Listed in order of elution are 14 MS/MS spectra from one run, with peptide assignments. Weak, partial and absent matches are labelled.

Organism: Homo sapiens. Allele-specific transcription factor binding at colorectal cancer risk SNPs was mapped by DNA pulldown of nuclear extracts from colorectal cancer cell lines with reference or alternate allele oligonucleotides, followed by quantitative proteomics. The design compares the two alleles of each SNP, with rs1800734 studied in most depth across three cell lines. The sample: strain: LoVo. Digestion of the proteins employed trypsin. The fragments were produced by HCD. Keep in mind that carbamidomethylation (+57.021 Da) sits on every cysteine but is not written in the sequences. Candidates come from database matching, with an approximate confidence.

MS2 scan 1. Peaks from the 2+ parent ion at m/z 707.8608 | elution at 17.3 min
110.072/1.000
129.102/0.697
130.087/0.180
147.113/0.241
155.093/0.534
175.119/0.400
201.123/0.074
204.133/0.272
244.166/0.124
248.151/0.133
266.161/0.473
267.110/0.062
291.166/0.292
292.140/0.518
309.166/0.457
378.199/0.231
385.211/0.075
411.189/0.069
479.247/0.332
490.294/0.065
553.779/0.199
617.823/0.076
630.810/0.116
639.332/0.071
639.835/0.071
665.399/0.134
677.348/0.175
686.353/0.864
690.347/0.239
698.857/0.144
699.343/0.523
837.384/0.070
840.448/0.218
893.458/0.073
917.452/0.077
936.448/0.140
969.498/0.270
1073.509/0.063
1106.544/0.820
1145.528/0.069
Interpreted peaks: 147.113 -> y1, 204.133 -> y2, 291.166 -> y3, 378.199 -> y4, 479.247 -> y5, 840.448 -> y8, 969.498 -> y9, 1106.544 -> y10, 553.779 -> y10²⁺, 617.823 -> y11²⁺, 309.166 -> b2, 129.102 -> y1-H2O, 130.087 -> y1-NH3, 292.140 -> b2-NH3, 698.857 -> parent-H2O²⁺, 699.343 -> parent-NH3²⁺, 266.161 -> internal KH, 267.110 -> internal HE, 110.072 -> immonium H
Proposed peptide: [Carbamyl]-HKHETFITSSGK, probability 0.99

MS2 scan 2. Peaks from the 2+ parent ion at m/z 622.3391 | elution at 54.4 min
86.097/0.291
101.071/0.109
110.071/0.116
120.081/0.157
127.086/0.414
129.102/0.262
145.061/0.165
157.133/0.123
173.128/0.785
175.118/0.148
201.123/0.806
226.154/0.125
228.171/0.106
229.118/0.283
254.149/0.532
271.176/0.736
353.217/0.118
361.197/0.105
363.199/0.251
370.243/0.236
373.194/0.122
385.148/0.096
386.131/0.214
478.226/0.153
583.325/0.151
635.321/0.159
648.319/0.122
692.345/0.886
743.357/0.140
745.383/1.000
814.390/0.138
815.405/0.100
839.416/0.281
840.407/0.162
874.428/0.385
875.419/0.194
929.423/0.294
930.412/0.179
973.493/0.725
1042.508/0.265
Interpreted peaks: 175.118 -> y1, 363.199 -> y3, 478.226 -> y4, 745.383 -> y7, 373.194 -> y7²⁺, 874.428 -> y8, 973.493 -> y9, 271.176 -> b2, 370.243 -> b3, 254.149 -> b2-NH3, 353.217 -> b3-NH3
Proposed peptide: [Carbamyl]-VKVEPAVDTSR, probability 0.99

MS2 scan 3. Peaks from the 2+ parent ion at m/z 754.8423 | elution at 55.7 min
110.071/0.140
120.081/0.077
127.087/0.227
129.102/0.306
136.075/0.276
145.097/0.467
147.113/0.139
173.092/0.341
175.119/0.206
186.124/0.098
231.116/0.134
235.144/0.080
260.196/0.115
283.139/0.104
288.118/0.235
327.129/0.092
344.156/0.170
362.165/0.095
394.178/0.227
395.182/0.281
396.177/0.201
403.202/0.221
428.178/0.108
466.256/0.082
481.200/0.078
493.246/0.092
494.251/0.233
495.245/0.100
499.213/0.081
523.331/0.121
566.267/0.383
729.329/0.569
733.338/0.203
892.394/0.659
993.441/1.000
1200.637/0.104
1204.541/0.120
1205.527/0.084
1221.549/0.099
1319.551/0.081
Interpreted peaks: 175.119 -> y1, 403.202 -> y3, 566.267 -> y4, 729.329 -> y5, 892.394 -> y6, 993.441 -> y7, 173.092 -> b2, 288.118 -> b3, 1204.541 -> y9-NH3, 1319.551 -> y10-NH3, 327.129 -> b4-H2O, 499.213 -> b5-NH3, 145.097 -> a2, 344.156 -> internal DGK[Carbamyl], 428.178 -> internal TYY, 136.075 -> immonium Y
Proposed peptide: TADGK[Carbamyl]TYYYNNR, probability 0.95

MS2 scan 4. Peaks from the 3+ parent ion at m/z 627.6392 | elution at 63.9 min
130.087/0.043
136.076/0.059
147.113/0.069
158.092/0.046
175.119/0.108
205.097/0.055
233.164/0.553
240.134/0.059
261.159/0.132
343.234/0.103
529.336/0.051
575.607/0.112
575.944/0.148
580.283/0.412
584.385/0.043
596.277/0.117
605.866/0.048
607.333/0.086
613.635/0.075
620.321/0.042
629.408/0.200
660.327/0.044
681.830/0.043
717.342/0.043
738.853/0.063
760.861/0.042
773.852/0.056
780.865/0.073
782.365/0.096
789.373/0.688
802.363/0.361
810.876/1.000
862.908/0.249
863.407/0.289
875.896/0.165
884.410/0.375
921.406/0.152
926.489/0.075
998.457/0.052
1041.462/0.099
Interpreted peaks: 175.119 -> y1, 580.283 -> y5, 921.406 -> y8, 596.277 -> y10²⁺, 660.327 -> y11²⁺, 717.342 -> y12²⁺, 760.861 -> y13²⁺, 789.373 -> y14²⁺, 862.908 -> y15²⁺, 575.607 -> y15³⁺, 158.092 -> y1-NH3, 780.865 -> y14-NH3²⁺, 136.076 -> immonium Y, 575.944 -> y15³⁺ M+1, 863.407 -> y15²⁺ M+1
Proposed peptide: [Carbamyl]-IFGSNKNRPEDYQGGR, probability 0.98

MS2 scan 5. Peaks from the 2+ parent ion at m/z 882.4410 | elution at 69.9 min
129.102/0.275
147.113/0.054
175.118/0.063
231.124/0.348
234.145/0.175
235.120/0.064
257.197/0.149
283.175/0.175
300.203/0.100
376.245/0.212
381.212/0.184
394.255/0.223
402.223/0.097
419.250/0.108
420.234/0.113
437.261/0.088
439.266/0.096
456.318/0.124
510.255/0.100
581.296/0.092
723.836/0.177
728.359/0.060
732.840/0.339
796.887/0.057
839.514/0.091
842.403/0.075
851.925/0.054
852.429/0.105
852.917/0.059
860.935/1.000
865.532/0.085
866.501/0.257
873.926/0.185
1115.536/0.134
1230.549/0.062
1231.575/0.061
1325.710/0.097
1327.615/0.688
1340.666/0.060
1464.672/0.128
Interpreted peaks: 147.113 -> y1, 234.145 -> y2, 381.212 -> y3, 510.255 -> y4, 581.296 -> y5, 728.359 -> y6, 842.403 -> y7, 1115.536 -> y10, 1327.615 -> y12, 1464.672 -> y13, 732.840 -> y13²⁺, 796.887 -> y14²⁺, 300.203 -> b2, 437.261 -> b3, 129.102 -> y1-H2O, 723.836 -> y13-H2O²⁺, 283.175 -> b2-NH3, 419.250 -> b3-H2O, 420.234 -> b3-NH3, 873.926 -> parent-NH3²⁺, 235.120 -> internal HP
Proposed peptide: [Carbamyl]-KKHPDSSVNFAEFSK, probability 0.99

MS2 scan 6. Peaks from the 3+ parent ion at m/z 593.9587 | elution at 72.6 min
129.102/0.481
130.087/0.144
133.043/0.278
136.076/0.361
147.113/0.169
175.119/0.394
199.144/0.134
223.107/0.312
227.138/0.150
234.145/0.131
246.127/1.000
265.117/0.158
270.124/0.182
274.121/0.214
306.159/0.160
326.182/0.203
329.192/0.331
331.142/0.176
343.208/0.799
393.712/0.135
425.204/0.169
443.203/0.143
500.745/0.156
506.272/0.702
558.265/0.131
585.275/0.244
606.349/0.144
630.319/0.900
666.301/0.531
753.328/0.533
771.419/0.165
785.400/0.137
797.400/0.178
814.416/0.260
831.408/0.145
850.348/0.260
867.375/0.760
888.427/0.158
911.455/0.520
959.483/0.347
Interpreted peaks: 175.119 -> y1, 343.208 -> y3, 506.272 -> y4, 666.301 -> y5, 753.328 -> y6, 867.375 -> y7, 814.416 -> b7, 326.182 -> y3-NH3, 850.348 -> y7-NH3, 797.400 -> b7-NH3, 129.102 -> a1, 133.043 -> immonium C(cam), 136.076 -> immonium Y
Proposed peptide: [Carbamyl]-LKGHTSFVNSCYPAR, probability 0.99

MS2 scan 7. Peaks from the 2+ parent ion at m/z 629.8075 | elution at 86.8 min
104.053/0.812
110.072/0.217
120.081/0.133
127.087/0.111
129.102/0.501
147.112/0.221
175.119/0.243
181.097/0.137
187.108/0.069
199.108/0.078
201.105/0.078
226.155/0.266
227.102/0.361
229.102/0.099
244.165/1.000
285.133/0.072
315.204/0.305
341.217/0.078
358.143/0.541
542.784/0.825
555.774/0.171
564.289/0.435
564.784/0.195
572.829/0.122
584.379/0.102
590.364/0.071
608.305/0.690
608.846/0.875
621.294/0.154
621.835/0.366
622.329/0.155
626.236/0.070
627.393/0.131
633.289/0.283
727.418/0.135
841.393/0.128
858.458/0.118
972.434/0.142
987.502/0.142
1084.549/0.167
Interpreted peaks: 147.112 -> y1, 244.165 -> y2, 315.204 -> y3, 590.364 -> y5, 727.418 -> y6, 858.458 -> y7, 987.502 -> y8, 1084.549 -> y9, 542.784 -> y9²⁺, 129.102 -> y1-H2O, 226.155 -> y2-H2O, 621.294 -> parent-NH3²⁺, 358.143 -> internal PEM, 104.053 -> immonium M, 110.072 -> immonium H, 120.081 -> immonium F
Proposed peptide: [Carbamyl]-MPEMHFKAPK, probability 0.99

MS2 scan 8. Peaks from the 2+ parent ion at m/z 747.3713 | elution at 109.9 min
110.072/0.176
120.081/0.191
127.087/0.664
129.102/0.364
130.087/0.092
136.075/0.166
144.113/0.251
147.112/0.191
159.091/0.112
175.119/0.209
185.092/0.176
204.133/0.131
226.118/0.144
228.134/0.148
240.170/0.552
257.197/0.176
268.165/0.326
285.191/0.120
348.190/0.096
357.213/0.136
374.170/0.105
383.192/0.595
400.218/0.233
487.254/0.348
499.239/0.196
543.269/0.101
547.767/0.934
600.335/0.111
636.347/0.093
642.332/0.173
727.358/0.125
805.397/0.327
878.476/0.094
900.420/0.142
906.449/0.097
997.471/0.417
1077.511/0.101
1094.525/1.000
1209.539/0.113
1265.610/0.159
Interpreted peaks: 147.112 -> y1, 348.190 -> y3, 900.420 -> y8, 997.471 -> y9, 499.239 -> y9²⁺, 1094.525 -> y10, 547.767 -> y10²⁺, 285.191 -> b2, 400.218 -> b3, 129.102 -> y1-H2O, 130.087 -> y1-NH3, 268.165 -> b2-NH3, 383.192 -> b3-NH3, 144.113 -> a1, 257.197 -> a2, 120.081 -> immonium F, 136.075 -> immonium Y
Proposed peptide: [Carbamyl]-KLDPPGGQFYNSK, probability 0.99

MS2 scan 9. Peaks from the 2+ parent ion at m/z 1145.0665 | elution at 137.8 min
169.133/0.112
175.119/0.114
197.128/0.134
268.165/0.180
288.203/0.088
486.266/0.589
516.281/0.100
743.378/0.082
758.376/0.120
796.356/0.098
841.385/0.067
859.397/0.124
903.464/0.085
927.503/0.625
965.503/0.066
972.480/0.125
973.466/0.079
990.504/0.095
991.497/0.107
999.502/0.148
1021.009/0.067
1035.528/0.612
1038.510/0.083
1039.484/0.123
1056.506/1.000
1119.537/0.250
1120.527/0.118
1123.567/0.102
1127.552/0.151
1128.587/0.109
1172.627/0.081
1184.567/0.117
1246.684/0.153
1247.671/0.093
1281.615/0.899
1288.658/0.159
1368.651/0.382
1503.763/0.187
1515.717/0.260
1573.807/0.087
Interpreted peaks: 486.266 -> y4, 758.376 -> y7, 1056.506 -> y11, 1127.552 -> y12, 1184.567 -> y13, 1281.615 -> y14, 1368.651 -> y15, 1515.717 -> y16, 999.502 -> y21²⁺, 1039.484 -> y11-NH3, 903.464 -> b8-H2O, 990.504 -> b9-H2O, 991.497 -> b9-NH3, 169.133 -> internal PV-CO, 197.128 -> internal PV, 268.165 -> internal PVA
Proposed peptide: [Carbamyl]-FTPVASKFSPGAPGGSGSQPNQK, probability 0.85

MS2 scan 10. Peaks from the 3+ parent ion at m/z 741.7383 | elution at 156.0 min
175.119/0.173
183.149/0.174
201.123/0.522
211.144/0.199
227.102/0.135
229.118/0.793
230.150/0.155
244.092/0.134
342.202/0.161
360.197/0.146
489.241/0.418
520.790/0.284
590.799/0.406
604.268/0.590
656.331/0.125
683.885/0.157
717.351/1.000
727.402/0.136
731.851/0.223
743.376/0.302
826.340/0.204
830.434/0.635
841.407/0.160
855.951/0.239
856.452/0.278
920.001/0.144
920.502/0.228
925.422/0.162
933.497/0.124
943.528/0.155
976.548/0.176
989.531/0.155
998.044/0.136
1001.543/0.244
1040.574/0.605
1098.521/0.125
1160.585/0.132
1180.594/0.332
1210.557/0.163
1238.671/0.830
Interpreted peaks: 175.119 -> y1, 360.197 -> y3, 489.241 -> y4, 604.268 -> y5, 717.351 -> y6, 830.434 -> y7, 943.528 -> y8, 1040.574 -> y9, 520.790 -> y9²⁺, 1238.671 -> y11, 683.885 -> y12²⁺, 855.951 -> y15²⁺, 920.001 -> y16²⁺, 976.548 -> y17²⁺, 183.149 -> internal PL-CO, 201.123 -> internal LD-CO, 211.144 -> internal PL, 229.118 -> internal LD, 230.150 -> internal TK, 244.092 -> internal DQ, 342.202 -> internal ILD, 856.452 -> y15²⁺ M+1, 920.502 -> y16²⁺ M+1
Proposed peptide: [Carbamyl]-VELKDQTKPTPLILDEQGR, probability 0.95

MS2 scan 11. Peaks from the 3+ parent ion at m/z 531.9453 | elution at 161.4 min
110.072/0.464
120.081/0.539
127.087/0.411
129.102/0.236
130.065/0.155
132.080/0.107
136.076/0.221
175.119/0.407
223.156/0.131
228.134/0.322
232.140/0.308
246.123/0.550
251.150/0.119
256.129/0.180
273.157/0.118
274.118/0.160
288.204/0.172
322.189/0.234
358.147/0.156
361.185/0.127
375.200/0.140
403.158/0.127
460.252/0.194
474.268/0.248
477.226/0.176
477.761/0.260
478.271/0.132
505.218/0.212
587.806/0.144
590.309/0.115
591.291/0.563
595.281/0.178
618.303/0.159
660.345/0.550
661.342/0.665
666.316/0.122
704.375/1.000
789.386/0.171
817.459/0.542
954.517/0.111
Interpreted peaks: 175.119 -> y1, 232.140 -> y2, 361.185 -> y3, 460.252 -> y4, 591.291 -> y5, 704.375 -> y6, 817.459 -> y7, 954.517 -> y8, 477.761 -> y8²⁺, 587.806 -> y10²⁺, 661.342 -> y11²⁺, 273.157 -> b2, 256.129 -> b2-NH3, 223.156 -> internal HI-CO, 251.150 -> internal HI, 505.218 -> internal FGYH, 110.072 -> immonium H, 120.081 -> immonium F, 136.076 -> immonium Y
Proposed peptide: [Carbamyl]-TKFGYHIIMVEGR, probability 0.99

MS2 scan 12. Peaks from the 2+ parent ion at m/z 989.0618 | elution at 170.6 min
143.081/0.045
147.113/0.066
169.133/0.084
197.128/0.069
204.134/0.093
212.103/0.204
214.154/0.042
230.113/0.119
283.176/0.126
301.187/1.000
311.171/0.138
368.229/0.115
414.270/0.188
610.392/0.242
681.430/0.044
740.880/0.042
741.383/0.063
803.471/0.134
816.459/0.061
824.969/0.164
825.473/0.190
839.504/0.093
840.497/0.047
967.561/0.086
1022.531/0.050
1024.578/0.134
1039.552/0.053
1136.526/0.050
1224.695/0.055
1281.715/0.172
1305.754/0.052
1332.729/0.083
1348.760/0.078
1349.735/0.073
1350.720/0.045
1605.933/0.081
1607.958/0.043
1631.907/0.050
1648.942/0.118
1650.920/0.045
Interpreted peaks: 147.113 -> y1, 204.134 -> y2, 301.187 -> y3, 414.270 -> y4, 610.392 -> y6, 681.430 -> y7, 839.504 -> y9, 967.561 -> y10, 1024.578 -> y11, 1224.695 -> y13, 1281.715 -> y14, 1648.942 -> y17, 824.969 -> y17²⁺, 143.081 -> b2, 230.113 -> b3, 283.176 -> y3-H2O, 1631.907 -> y17-NH3, 816.459 -> y17-NH3²⁺, 212.103 -> b3-H2O, 311.171 -> b4-H2O, 169.133 -> internal VP-CO, 197.128 -> internal VP, 368.229 -> internal PVK[Carbamyl], 825.473 -> y17²⁺ M+1
Proposed peptide: AASVPVK[Carbamyl]GSLGQGTAPVLPGK, probability 0.85 / [Carbamyl]-AASVPVKGSLGQGTAPVLPGK, probability 0.10
The doubt is over which residue is modified.

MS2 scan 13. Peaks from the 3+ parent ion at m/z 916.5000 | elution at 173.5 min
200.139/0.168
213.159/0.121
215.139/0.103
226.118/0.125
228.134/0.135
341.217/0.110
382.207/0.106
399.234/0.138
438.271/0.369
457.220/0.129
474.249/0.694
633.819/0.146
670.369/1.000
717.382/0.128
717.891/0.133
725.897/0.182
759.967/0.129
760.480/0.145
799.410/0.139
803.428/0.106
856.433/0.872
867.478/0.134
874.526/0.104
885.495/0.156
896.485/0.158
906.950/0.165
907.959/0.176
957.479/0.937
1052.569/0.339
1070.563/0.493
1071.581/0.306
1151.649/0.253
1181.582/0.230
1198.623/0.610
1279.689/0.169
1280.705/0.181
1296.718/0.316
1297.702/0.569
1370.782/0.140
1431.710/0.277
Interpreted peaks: 474.249 -> y4, 670.369 -> y6, 799.410 -> y7, 856.433 -> y8, 957.479 -> y9, 1070.563 -> y10, 1198.623 -> y11, 1297.702 -> y12, 213.159 -> b2, 1052.569 -> b10, 1151.649 -> b11, 1279.689 -> b12, 725.897 -> b13²⁺, 457.220 -> y4-NH3, 717.382 -> b13-NH3²⁺, 200.139 -> internal AK, 215.139 -> internal LT, 226.118 -> internal PQ, 228.134 -> internal VQ, 341.217 -> internal VQL, 399.234 -> internal VQK[Carbamyl]
Proposed peptide: VLAKPQNTAEVQK[Carbamyl]VQLTGEPVPMAR, probability 0.95

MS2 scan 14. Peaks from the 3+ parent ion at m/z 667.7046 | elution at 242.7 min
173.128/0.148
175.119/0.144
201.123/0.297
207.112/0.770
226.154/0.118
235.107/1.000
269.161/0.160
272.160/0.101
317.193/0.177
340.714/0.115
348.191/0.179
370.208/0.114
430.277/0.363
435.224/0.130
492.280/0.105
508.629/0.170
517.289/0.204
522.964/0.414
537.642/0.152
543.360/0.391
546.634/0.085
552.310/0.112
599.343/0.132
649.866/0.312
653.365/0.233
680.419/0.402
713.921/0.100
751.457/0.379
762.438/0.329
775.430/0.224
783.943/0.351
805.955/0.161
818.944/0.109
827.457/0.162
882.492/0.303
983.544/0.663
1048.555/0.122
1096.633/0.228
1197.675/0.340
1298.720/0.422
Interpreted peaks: 175.119 -> y1, 317.193 -> y3, 430.277 -> y4, 543.360 -> y5, 680.419 -> y6, 340.714 -> y6²⁺, 751.457 -> y7, 882.492 -> y8, 983.544 -> y9, 492.280 -> y9²⁺, 1096.633 -> y10, 1197.675 -> y11, 599.343 -> y11²⁺, 1298.720 -> y12, 649.866 -> y12²⁺, 783.943 -> y14²⁺, 827.457 -> y15²⁺, 235.107 -> b2, 348.191 -> b3, 435.224 -> b4, 775.430 -> y14-NH3²⁺, 818.944 -> y15-NH3²⁺, 207.112 -> a2, 173.128 -> internal LS-CO, 201.123 -> internal LS, 269.161 -> internal PK[Carbamyl], 272.160 -> internal ALS, 370.208 -> internal PK[Carbamyl]T
Proposed peptide: YALSPK[Carbamyl]TTITMAHLLAAR, probability 0.50 / [Carbamyl]-YALSPKTTITMAHLLAAR, probability 0.50
The doubt is over which residue is modified.